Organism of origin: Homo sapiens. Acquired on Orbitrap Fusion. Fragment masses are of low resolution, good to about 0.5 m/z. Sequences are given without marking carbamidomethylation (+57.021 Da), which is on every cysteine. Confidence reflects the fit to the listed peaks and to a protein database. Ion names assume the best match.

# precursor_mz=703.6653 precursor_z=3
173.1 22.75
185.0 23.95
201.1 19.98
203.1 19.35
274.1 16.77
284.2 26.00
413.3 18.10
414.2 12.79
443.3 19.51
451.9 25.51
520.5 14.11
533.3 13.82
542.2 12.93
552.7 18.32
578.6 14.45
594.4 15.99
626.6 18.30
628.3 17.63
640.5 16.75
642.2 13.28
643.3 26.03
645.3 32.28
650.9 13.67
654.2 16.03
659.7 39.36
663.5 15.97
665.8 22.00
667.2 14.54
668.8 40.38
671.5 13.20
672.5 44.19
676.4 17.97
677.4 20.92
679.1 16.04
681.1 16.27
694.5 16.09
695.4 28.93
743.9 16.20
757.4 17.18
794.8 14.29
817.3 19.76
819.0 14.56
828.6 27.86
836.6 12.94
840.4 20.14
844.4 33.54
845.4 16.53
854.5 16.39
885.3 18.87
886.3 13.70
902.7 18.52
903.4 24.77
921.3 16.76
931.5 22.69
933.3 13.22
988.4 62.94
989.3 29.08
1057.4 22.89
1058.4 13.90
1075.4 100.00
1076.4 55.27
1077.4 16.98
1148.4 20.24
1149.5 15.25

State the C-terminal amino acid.
Arginine (R).

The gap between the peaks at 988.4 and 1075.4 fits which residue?
The gap comes to 87.0. The residue that fits is serine (S), residue mass 87.0.

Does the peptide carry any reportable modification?
The answer is yes: a heavy SILAC label on K2 and a heavy SILAC label on R20.

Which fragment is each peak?
y1 +R[Label:13C(6)15N(4)] 185.0 | y2 +V 284.2 | y3 +E 413.3 | y4 +E 542.2 | y5 +T 643.3 | y6 +N 757.4 | y7 +S 844.4 | y8 +S 931.5 | y9 +G 988.4 | y10 +S 1075.4 | b9 921.3 | b8-NH3 817.3 | b9-H2O 903.4 | a5 533.3 | y7 isotope 845.4 | y9 isotope 989.3 | y10 isotope 1076.4

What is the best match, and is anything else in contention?
EK[Label:13C(6)15N(2)]HASDASSISGSSNTEEVR[Label:13C(6)15N(4)]
Probability correct: 99%